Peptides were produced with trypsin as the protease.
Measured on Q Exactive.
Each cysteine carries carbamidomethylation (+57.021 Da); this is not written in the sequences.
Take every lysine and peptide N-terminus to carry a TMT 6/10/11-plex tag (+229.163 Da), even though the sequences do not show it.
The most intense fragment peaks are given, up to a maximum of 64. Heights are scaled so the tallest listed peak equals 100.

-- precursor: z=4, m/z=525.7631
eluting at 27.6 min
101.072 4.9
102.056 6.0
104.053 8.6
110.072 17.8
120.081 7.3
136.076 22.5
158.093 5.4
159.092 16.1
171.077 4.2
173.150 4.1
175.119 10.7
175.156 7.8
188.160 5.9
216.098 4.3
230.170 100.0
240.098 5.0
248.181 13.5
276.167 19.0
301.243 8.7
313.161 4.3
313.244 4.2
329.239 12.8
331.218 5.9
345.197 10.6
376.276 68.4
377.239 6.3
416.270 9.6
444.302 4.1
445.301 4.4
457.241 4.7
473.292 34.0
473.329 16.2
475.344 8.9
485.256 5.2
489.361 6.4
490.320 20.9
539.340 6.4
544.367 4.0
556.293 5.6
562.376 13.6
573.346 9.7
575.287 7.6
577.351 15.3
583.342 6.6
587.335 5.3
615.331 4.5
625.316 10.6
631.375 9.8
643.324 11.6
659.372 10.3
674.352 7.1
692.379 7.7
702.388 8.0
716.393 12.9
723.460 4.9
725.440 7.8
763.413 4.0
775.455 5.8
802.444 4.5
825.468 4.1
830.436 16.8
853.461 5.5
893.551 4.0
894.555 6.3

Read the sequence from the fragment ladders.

The precursor at m/z 525.7631, charge 4+, has a neutral mass of 2099.023 Da.

In the y series, reading runs from the C-terminus and begins at water plus a proton (19.018):
y1 376.276: +357.258 = K(+229.16)
y2 490.320: +114.044 = N
y3 577.351: +87.031 = S
y4 692.379: +115.028 = D
y5 763.413: +71.034 = A
End of the y ladder to MH+: 1336.62 = an unassigned stretch

b series (read from the N-terminus; start 1.007, a proton):
b1 329.239: +328.232 = V with the terminal +229.16
b2 416.270: +87.031 = S
b3 473.292: +57.022 = G
b4 659.372: +186.080 = W
b5 716.393: +57.021 = G
b6 830.436: +114.043 = N

Given the precursor mass, the b ion at 830.436 and the y ion at 763.413 break bonds that are 507.19 apart: an unassigned stretch

Combined: VSGWGN<507.19>ADSNK. These steps give only the mass of each gap.

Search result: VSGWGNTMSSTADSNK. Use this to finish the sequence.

507.19: TMSST, 507.200 by calculation
Its calculated mass is 2099.036 Da, and the precursor gives 2099.023.

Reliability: confident
Labelled peaks:
376.276,y1 +K
490.320,y2 +N
577.351,y3 +S
692.379,y4 +D
763.413,y5 +A
329.239,b1 +V
416.270,b2 +S
473.292,b3 +G
659.372,b4 +W
716.393,b5 +G
830.436,b6 +N
301.243,a1
445.301,a3
631.375,a4
802.444,a6
104.053,Imm-M
159.092,Imm-W
230.170,intact tag